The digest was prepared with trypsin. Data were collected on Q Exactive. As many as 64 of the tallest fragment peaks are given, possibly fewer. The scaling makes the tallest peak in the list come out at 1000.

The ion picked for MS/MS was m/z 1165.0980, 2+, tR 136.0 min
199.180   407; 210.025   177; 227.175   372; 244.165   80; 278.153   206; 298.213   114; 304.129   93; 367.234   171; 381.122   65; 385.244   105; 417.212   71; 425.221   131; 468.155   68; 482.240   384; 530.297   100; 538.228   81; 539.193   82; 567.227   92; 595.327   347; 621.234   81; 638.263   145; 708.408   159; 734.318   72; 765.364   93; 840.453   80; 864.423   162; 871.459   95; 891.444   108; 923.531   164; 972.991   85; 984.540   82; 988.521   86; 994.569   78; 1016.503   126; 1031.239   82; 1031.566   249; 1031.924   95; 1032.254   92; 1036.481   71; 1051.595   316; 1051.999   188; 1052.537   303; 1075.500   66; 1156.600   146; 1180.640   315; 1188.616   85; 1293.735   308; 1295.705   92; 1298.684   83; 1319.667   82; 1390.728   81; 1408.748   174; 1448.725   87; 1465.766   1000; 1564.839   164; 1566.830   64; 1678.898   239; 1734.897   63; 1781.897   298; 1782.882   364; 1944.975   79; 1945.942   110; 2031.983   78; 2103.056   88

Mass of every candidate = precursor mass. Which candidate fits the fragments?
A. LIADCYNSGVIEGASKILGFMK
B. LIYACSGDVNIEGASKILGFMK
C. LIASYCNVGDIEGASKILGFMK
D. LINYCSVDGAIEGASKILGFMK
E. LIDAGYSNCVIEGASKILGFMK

C. b and y ion matches: 18 for A, 16 for B, 29 for C, 15 for D and 15 for E.

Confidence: confident, 99%
Fragment matches: 278.153 = y2, 425.221 = y3, 482.240 = y4, 595.327 = y5, 708.408 = y6, 923.531 = y8, 994.569 = y9, 1051.595 = y10, 1180.640 = y11, 1293.735 = y12, 1408.748 = y13, 1465.766 = y14, 1564.839 = y15, 1678.898 = y16, 1781.897 = y17, 891.444 = y17^2+, 1944.975 = y18, 972.991 = y18^2+, 2031.983 = y19, 1016.503 = y19^2+, 2103.056 = y20, 1051.999 = y20^2+, 227.175 = b2, 298.213 = b3, 385.244 = b4, 765.364 = b7, 864.423 = b8, 1036.481 = b10, 1734.897 = b17, 1390.728 = y13-H2O, 1448.725 = y14-NH3, 367.234 = b4-H2O, 530.297 = b5-H2O, 199.180 = a2, 1156.600 = prec-NH3^2+, 381.122 = YCN internal, 468.155 = SYCN internal